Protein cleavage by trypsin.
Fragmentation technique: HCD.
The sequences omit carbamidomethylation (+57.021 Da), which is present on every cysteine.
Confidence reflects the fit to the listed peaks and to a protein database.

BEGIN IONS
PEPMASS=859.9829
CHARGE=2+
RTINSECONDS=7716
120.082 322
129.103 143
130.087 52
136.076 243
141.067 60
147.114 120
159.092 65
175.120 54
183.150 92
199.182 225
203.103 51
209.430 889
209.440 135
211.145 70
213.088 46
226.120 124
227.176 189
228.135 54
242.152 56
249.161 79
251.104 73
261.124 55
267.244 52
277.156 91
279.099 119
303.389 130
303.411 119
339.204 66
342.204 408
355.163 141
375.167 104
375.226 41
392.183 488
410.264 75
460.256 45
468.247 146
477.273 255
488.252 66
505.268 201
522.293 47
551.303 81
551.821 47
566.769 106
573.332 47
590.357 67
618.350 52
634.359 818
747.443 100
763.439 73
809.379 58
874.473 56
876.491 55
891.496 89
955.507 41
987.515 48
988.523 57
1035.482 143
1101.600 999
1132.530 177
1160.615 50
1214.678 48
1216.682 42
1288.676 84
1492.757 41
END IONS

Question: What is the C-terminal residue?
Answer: K, that is, lysine.

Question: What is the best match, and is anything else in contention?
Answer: LLDYLPQEIPYNLK (prob. 90%)

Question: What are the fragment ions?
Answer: y1 = 147.114, y5 = 634.359, y6 = 747.443, y7 = 876.491, y9 = 1101.600, y9^2+ = 551.303, y10 = 1214.678, b2 = 227.176, b3 = 342.204, b4 = 505.268, b5 = 618.350, y1-H2O = 129.103, y1-NH3 = 130.087, y8-NH3 = 987.515, a2 = 199.182, a4 = 477.273, a5 = 590.357, LP-CO internal = 183.150, LP internal = 211.145, PQ internal = 226.120, NL internal = 228.135, YL-CO internal = 249.161, DY-CO internal = 251.104, PY internal = 261.124, YL internal = 277.156, DY internal = 279.099, LPQ internal = 339.204, PQE internal = 355.163, PYN internal = 375.167, LDY internal = 392.183, LPQE internal = 468.247, IPYN internal = 488.252, Imm-Y = 136.076, y8-NH3 13C = 988.523

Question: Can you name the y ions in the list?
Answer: y1, y5, y6, y7, y9 and y10.